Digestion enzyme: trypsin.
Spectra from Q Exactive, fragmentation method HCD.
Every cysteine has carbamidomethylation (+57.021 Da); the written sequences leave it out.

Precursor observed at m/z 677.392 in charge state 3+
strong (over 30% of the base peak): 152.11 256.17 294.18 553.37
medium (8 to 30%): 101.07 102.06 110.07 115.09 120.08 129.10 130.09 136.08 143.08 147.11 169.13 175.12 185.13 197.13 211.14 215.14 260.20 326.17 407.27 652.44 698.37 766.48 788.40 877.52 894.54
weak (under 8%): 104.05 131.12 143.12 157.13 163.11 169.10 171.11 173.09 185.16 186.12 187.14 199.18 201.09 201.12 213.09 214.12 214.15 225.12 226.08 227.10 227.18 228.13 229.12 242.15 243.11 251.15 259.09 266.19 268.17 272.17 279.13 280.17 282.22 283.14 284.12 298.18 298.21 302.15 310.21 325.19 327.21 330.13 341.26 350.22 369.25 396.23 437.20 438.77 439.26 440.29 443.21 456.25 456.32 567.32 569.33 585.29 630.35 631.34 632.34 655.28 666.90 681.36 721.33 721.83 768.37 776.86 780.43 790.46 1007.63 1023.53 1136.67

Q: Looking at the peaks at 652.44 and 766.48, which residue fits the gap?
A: The difference is 114.04, which corresponds to asparagine (N), residue mass 114.04.

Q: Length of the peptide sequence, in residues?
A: Number of residues: 18.

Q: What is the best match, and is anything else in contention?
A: AALLAEEPVEIQNVPK[Crotonyl]LK - 0.90

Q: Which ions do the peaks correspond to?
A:
| m/z | ion |
|---|---|
| 553.37 | y4 |
| 256.17 | b3 |
| 766.48 | y6 |
| 326.17 | EPV internal |
| 147.11 | y1 |
| 407.27 | PK[Crotonyl]L internal |
| 101.07 | Imm-Q |
| 129.10 | y1-H2O |
| 877.52 | y7-NH3 |
| 894.54 | y7 |
| 698.37 | b7 |
| 652.44 | y5 |
| 143.08 | b2 |
| 130.09 | y1-NH3 |
| 102.06 | Imm-E |
| 260.20 | y2 |
| 115.09 | a2 |
| 369.25 | b4 |
| 439.26 | y7-NH3^2 |
| 1007.63 | y8 |
| 456.32 | y3 |
| 1136.67 | y9 |
| 569.33 | b6 |
| 330.13 | AEE internal |
| 341.26 | a4 |
| 1023.53 | b10 |
| 666.90 | y11^2 |
| 298.21 | ALL internal |
| 681.36 | PVEIQN internal |